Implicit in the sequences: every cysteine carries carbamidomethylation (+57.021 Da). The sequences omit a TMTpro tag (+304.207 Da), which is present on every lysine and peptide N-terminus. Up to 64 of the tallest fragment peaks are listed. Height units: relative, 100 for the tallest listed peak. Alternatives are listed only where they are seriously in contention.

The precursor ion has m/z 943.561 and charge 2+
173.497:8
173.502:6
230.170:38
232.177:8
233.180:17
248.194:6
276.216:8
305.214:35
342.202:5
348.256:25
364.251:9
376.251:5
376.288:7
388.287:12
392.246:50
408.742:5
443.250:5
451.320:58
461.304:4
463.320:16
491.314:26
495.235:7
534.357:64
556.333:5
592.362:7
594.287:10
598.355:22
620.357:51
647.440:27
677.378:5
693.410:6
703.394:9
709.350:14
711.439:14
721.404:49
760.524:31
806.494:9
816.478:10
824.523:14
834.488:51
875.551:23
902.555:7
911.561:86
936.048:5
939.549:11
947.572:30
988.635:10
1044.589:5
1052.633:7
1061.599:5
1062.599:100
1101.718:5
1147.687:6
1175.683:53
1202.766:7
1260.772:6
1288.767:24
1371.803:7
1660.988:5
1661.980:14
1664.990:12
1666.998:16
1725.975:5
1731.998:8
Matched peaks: 305.214 is intact tag, 342.202 is int(LLD), 364.251 is a(1), 392.246 is b(1), 443.250 is int(VETL), 451.320 is y(1), 463.320 is a(2), 491.314 is b(2), 534.357 is y(2)-CH4SO, 592.362 is a(3), 598.355 is y(2), 620.357 is b(3), 647.440 is y(3)-CH4SO, 693.410 is a(4), 703.394 is b(4)-H2O, 711.439 is y(3), 721.404 is b(4), 760.524 is y(4)-CH4SO, 806.494 is a(5), 816.478 is b(5)-H2O, 824.523 is y(4), 834.488 is b(5), 875.551 is y(5)-CH4SO, 911.561 is prec-CH4SO²⁺, 939.549 is y(5), 947.572 is b(6), 988.635 is y(6)-CH4SO, 1044.589 is b(7)-H2O, 1052.633 is y(6), 1062.599 is b(7), 1101.718 is y(7)-CH4SO, 1147.687 is a(8), 1175.683 is b(8), 1202.766 is y(8)-CH4SO, 1260.772 is a(9), 1288.767 is b(9), 1371.803 is b(10)-CH4SO
Interpretation: SVETLLDLIM[+15.9949]K
Match probability: 99%
Runners-up: n/a
Modifications: oxidation on M10; Elemental formula: C72[13C]14H150N14[15N]4O25S; Cleavages seen: 10 of 10; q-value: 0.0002; Protein's organism: Rattus norvegicus

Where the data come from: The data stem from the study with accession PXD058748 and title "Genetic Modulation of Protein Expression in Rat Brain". Organism: Rattus norvegicus. Proteins were digested with trypsin. Mass spectrometer Orbitrap Fusion, fragmentation HCD.